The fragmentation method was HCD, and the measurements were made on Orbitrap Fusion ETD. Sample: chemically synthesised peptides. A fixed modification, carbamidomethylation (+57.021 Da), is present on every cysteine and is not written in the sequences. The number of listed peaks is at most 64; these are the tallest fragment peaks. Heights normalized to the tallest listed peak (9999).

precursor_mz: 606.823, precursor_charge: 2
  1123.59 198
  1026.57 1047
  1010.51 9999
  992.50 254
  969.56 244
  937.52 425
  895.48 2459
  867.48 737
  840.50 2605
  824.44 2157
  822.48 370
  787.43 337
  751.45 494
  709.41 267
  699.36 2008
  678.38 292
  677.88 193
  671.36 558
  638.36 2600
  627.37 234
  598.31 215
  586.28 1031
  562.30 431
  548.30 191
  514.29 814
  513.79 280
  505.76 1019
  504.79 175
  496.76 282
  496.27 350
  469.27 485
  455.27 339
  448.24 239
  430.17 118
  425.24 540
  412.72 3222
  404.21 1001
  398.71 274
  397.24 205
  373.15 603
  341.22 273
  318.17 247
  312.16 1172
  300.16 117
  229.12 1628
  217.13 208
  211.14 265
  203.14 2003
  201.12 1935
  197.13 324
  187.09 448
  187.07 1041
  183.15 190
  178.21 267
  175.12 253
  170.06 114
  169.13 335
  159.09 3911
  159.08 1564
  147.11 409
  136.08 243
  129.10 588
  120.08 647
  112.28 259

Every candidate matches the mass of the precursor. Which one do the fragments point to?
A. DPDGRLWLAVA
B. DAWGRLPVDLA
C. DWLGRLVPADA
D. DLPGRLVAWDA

Result: B, DAWGRLPVDLA. In terms of matched b and y ions, the counts are 2 for A, 19 for B, 6 for C and 6 for D.

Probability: 0.99
Peak annotations: b9 (1010.51), imm(W) (159.09), y8 (840.50), b8 (895.48), b6 (699.36), y2 (203.14), internal DL-CO (201.12), internal DL (229.12), a2 (159.08), internal PVD (312.16), y9 (1026.57), b2 (187.07), b5 (586.28), b9^2+ (505.76), y5 (514.29), a8 (867.48), b3 (373.15), a6 (671.36), internal LPVD (425.24), b10^2+ (562.30), y8-H2O (822.48), y5-H2O (496.27), internal PV-CO (169.13), internal PV (197.13), b9-H2O^2+ (496.76), y9^2+ (513.79), b7^2+ (398.71), internal LP (211.14), b9-H2O (992.50), y3 (318.17), b8^2+ (448.24), y6 (627.37), precursor-NH3^2+ (598.31), b10 (1123.59), internal LP-CO (183.15), y9-H2O^2+ (504.79), b4 (430.17), y3-H2O (300.16)